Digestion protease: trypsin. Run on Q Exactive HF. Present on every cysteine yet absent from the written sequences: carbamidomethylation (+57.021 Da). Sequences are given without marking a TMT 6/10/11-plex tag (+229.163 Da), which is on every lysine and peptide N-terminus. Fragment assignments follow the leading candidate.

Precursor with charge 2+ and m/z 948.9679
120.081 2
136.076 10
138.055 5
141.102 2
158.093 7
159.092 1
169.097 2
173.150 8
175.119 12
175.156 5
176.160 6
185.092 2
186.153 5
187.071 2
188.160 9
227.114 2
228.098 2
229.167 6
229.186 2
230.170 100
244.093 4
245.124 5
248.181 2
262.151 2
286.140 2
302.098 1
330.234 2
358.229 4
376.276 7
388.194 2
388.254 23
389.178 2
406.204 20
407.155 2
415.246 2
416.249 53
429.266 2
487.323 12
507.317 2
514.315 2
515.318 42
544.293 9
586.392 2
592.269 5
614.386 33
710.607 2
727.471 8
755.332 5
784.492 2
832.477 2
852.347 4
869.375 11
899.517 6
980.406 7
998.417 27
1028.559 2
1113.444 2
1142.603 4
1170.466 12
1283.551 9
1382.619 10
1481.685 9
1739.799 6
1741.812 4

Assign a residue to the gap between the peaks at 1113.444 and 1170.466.
The difference is 57.022, which corresponds to glycine (G), residue mass 57.021.

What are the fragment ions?
* 175.119 = y1
* 262.151 = y2
* 406.204 = y4
* 592.269 = y6
* 755.332 = y7
* 869.375 = y8
* 998.417 = y9
* 1113.444 = y10
* 1170.466 = y11
* 1283.551 = y12
* 1382.619 = y13
* 1481.685 = y14
* 416.249 = b1
* 515.318 = b2
* 614.386 = b3
* 727.471 = b4
* 784.492 = b5
* 899.517 = b6
* 1028.559 = b7
* 1142.603 = b8
* 158.093 = y1-NH3
* 245.124 = y2-NH3
* 388.194 = y4-H2O
* 389.178 = y4-NH3
* 852.347 = y8-NH3
* 980.406 = y9-H2O
* 388.254 = a1
* 487.323 = a2
* 586.392 = a3
* 187.071 = internal GE
* 244.093 = internal EN
* 286.140 = internal IGD
* 302.098 = internal GDE
* 407.155 = internal ENY
* 136.076 = immonium Y
* 159.092 = immonium W
* 230.170 = tag ion

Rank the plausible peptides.
WVVIGDENYGEGSSR (0.99)

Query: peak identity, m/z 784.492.
Identity of m/z 784.492: b5 - the first 5 residues (WVVIG), charge 1+.

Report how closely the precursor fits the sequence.
m/z calculated: 948.9681. Resulting error: -0.2 ppm.

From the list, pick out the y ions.
y1, y2, y4, y6, y7, y8, y9, y10, y11, y12, y13 and y14.